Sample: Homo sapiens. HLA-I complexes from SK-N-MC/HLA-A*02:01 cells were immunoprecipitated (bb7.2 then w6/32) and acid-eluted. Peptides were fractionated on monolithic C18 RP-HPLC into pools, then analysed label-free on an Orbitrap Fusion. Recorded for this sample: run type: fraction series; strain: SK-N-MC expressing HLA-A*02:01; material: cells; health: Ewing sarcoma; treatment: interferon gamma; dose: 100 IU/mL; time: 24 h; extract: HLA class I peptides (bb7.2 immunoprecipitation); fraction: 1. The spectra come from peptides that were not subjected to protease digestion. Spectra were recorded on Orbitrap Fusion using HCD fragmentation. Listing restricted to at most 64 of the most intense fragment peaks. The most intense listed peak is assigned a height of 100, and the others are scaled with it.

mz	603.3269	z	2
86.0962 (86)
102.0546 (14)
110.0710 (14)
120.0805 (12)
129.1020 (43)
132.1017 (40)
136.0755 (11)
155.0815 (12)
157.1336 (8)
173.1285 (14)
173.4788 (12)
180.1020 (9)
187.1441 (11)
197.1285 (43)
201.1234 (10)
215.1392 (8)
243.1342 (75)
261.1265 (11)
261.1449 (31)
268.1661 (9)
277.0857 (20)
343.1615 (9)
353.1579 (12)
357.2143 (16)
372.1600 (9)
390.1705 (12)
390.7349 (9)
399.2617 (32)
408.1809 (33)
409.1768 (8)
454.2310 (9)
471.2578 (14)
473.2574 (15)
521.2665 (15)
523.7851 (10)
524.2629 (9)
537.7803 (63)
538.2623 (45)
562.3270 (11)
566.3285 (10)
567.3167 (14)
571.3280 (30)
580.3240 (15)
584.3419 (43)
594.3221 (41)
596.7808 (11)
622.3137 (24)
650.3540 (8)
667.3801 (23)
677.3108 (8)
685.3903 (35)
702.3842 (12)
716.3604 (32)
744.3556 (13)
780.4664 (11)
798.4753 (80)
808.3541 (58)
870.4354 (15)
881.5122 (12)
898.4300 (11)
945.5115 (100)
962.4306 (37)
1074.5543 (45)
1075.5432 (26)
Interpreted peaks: 132.1017 = y1 +I | 261.1449 = y2 +E | 408.1809 = y3 +M(+15.99) | 521.2665 = y4 +L | 622.3137 = y5 +T | 357.2143 = b3 +KLD | 471.2578 = b4 +N | 584.3419 = b5 +L | 685.3903 = b6 +T | 798.4753 = b7 +L | 945.5115 = b8 +M(+15.99) | 473.2574 = b8++ | 1074.5543 = b9 +E | 537.7803 = b9++ | 243.1342 = y2-H2O | 390.1705 = y3-H2O | 454.2310 = b4-NH3 | 566.3285 = b5-H2O | 567.3167 = b5-NH3 | 667.3801 = b6-H2O | 780.4664 = b7-H2O | 390.7349 = b7-H2O++ | 881.5122 = b8-CH4SO | 571.3280 = parent-CH4SO++ | 594.3221 = parent-H2O++ | 187.1441 = int. LT-CO | 197.1285 = int. LT-H2O | 215.1392 = int. LT | 261.1265 = int. LM(+15.99) | 277.0857 = int. M(+15.99)E | 343.1615 = int. LDN | 86.0962 = Imm-L/I | 102.0546 = Imm-E
Candidate: KLDNLTLM(+15.99)EI (prob. 99%)
PTMs: oxidation on M8
Monoisotopic mass: 1204.6373 Da
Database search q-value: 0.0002
Taxon: Homo sapiens
Order not shown by the fragments: K1-D3